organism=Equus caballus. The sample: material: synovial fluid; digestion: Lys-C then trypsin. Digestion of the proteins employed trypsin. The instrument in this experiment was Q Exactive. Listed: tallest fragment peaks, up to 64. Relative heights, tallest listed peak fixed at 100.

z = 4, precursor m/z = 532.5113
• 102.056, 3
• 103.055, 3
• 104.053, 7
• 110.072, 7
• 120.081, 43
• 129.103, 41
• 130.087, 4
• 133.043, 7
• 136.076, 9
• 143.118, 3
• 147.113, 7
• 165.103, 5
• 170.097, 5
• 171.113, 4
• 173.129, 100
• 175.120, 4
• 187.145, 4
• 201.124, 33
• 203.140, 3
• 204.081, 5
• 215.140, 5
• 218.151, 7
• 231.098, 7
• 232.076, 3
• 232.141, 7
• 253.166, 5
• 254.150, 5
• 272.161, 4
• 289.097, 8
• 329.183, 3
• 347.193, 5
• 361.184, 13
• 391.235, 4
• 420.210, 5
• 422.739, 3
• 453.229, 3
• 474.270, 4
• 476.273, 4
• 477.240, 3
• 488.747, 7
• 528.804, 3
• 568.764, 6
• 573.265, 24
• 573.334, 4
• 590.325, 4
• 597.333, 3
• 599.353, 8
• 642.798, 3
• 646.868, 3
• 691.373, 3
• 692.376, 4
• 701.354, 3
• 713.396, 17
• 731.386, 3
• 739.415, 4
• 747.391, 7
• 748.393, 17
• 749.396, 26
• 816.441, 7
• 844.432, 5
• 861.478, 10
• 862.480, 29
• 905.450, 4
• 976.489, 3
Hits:
#1 IRITDNMFC(cam)AGFKPDEGR	very high, 99%
Modifications: carbamidomethylation on C9
Molecular formula: C91H143N27O28S2
Monoisotopic mass: 2126.0037 Da
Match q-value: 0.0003
Protein: Prothrombin (F2, F7BFJ1)
Location: 542-559
Protein's organism: Equus caballus
Precursor neutral mass: 2126.016 Da
Order not fixed by the main ion series: I1-D5, G11-F12, P14-D15
Fragment ions: E immonium = 102.06 | M immonium = 104.05 | F immonium = 120.08 | C(cam) immonium = 133.04 | y1 = 175.12 | y2 = 232.14 | b2-NH3 = 253.17 | internal C(cam)AG = 289.10 | y3 = 361.18 | y8++ = 453.23 | y9++ = 488.75 | y10++ = 568.76 | y5 = 573.27 | b5 = 599.35 | y6 = 701.35 | b6 = 713.40 | a7 = 816.44 | b7 = 844.43 | y8 = 905.45 | y9 = 976.49